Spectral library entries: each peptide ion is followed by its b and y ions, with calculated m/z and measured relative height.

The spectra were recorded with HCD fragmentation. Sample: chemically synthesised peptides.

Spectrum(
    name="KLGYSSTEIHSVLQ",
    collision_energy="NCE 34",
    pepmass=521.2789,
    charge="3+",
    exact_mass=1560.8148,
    mz_values=np.array([147.076, 242.186, 260.160, 299.208, 462.271, 549.303, 558.788, 602.304, 636.335, 651.838, 708.380, 866.425, 979.509]),
    intensity_values=np.array([100, 8, 12, 3, 2, 2, 35, 52, 2, 8, 11, 6, 14]),
    ann=["y1", "b2", "y2", "b3", "b4", "b5", "b10^2+", "b11^2+", "b6", "b12^2+", "b13^2+", "b8", "b9"]
)

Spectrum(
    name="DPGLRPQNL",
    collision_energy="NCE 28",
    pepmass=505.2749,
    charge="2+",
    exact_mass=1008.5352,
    mz_values=np.array([132.102, 213.087, 246.145, 270.108, 374.203, 382.706, 383.193, 439.728, 447.761, 471.256, 539.294, 627.357, 636.346, 740.441, 764.405, 797.463, 878.448, 894.516]),
    intensity_values=np.array([14, 29, 17, 34, 3, 21, 15, 22, 66, 22, 22, 49, 2, 25, 44, 100, 21, 3]),
    ann=["y1", "b2", "y2", "b3", "y3", "b7^2+", "b4", "b8^2+", "y8^2+", "y4", "b5", "y5", "b6", "y6", "b7", "y7", "b8", "y8"]
)

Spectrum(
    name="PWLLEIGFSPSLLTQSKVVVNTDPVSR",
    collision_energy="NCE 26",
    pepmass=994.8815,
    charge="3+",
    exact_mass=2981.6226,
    mz_values=np.array([175.119, 284.139, 361.219, 397.223, 458.272, 510.307, 607.349, 639.350, 752.434, 765.418, 788.390, 809.456, 887.458, 956.524, 970.544, 986.527, 1014.060, 1043.556, 1048.593, 1085.595, 1087.594, 1116.105, 1172.647, 1205.673, 1237.168, 1293.710, 1350.253]),
    intensity_values=np.array([23, 60, 6, 58, 55, 18, 5, 57, 37, 6, 9, 10, 14, 6, 32, 34, 33, 7, 6, 12, 38, 100, 47, 7, 58, 30, 22]),
    ann=["y1", "b2", "y3", "b3", "y4", "b4", "y11^2+", "b5", "b6", "y14^2+", "y7", "b7", "y8", "b8", "y18^2+", "y9", "y19^2+", "b9", "b19^2+", "y10", "y20^2+", "y21^2+", "y22^2+", "b22^2+", "y23^2+", "y24^2+", "y25^2+"]
)

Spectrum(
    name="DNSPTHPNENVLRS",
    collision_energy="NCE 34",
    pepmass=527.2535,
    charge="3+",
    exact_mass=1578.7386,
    mz_values=np.array([106.050, 230.077, 237.655, 262.151, 317.109, 375.235, 416.220, 432.186, 464.746, 474.303, 533.275, 583.799, 588.346, 632.326, 675.842, 717.389, 831.432, 928.485, 1065.544, 1166.591]),
    intensity_values=np.array([16, 100, 2, 14, 13, 58, 9, 3, 55, 26, 51, 18, 30, 78, 75, 15, 12, 96, 5, 3]),
    ann=["y1", "b2", "y4^2+", "y2", "b3", "y3", "y7^2+", "b8^2+", "y8^2+", "y4", "y9^2+", "y10^2+", "y5", "y11^2+", "y12^2+", "y6", "y7", "y8", "y9", "y10"]
)

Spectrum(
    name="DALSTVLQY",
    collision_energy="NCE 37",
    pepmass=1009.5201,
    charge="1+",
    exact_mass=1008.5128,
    mz_values=np.array([182.081, 187.071, 300.155, 310.140, 387.187, 423.224, 488.235, 587.304]),
    intensity_values=np.array([6, 38, 100, 11, 20, 8, 13, 8]),
    ann=["y1", "b2", "b3", "y2", "b4", "y3", "b5", "b6"]
)

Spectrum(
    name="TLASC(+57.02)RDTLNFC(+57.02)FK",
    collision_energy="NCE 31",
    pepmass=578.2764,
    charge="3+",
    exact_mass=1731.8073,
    mz_values=np.array([147.113, 215.139, 286.176, 294.181, 454.212, 533.239, 566.774, 600.795, 601.280, 680.810, 715.323, 724.326, 759.845, 804.367, 816.387, 828.407, 905.415, 929.455, 1018.499, 1044.482]),
    intensity_values=np.array([5, 15, 1, 6, 5, 2, 1, 1, 4, 3, 5, 19, 100, 3, 6, 1, 1, 1, 1, 1]),
    ann=["y1", "b2", "b3", "y2", "y3", "b5", "b10^2+", "y9^2+", "y4", "y10^2+", "y5", "y11^2+", "y12^2+", "b7", "y13^2+", "y6", "b8", "y7", "b9", "y8"]
)

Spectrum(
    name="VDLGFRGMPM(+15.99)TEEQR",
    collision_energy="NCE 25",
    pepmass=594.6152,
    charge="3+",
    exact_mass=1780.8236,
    mz_values=np.array([215.103, 328.187, 432.220, 438.723, 453.703, 561.263, 625.784, 662.310, 699.319, 727.829, 784.371, 841.885, 876.440, 906.399]),
    intensity_values=np.array([35, 4, 5, 3, 42, 14, 4, 24, 13, 87, 100, 72, 29, 14]),
    ann=["b2", "b3", "y3", "b8^2+", "y7^2+", "y4", "y10^2+", "y5", "y11^2+", "y12^2+", "y13^2+", "y14^2+", "b8", "y7"]
)

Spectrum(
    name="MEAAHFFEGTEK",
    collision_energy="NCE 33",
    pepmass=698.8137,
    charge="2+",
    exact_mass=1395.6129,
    mz_values=np.array([147.113, 261.090, 276.155, 332.127, 377.203, 403.165, 434.225, 497.735, 533.254, 540.224, 561.240, 563.267, 568.772, 633.293, 687.292, 710.336, 834.360, 857.404, 963.403, 994.463, 1020.424, 1065.500, 1121.472, 1136.537, 1250.515, 1265.580]),
    intensity_values=np.array([52, 100, 22, 87, 9, 12, 38, 82, 24, 42, 9, 25, 55, 24, 30, 66, 17, 94, 17, 66, 10, 23, 7, 33, 6, 10]),
    ann=["y1", "b2", "y2", "b3", "y3", "b4", "y4", "y8^2+", "y9^2+", "b5", "b10^2+", "y5", "y10^2+", "y11^2+", "b6", "y6", "b7", "y7", "b8", "y8", "b9", "y9", "b10", "y10", "b11", "y11"]
)